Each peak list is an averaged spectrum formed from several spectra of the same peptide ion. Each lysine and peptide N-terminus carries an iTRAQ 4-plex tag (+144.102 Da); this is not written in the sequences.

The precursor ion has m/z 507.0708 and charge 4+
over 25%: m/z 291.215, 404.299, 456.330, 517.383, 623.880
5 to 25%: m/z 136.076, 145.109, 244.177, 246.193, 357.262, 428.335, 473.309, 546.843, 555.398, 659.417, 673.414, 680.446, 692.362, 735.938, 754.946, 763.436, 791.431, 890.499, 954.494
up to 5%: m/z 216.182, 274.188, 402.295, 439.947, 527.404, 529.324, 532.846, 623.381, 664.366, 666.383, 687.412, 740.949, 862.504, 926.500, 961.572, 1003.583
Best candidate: VIVVPHRFPGVYLLK, near certain
Backbone bonds with an ion: 12 of 14
Fragment annotation:
| m/z | ion |
|---|---|
| 291.22 | y1 |
| 404.30 | y2 |
| 517.38 | y3 |
| 680.45 | y4 |
| 687.41 | y10++ |
| 735.94 | y11++ |
| 244.18 | b1 |
| 357.26 | b2 |
| 456.33 | b3 |
| 555.40 | b4 |
| 473.31 | b7++ |
| 546.84 | b8++ |
| 623.88 | b10++ |
| 673.41 | b11++ |
| 754.95 | b12++ |
| 274.19 | y1-NH3 |
| 216.18 | a1 |
| 428.34 | a3 |
| 527.40 | a4 |
| 692.36 | internal PHRFPG |
| 136.08 | Y immonium |
| 145.11 | whole tag |

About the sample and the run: In terms of species, the sample is from Plasmodium falciparum. Ions fragmented via HCD.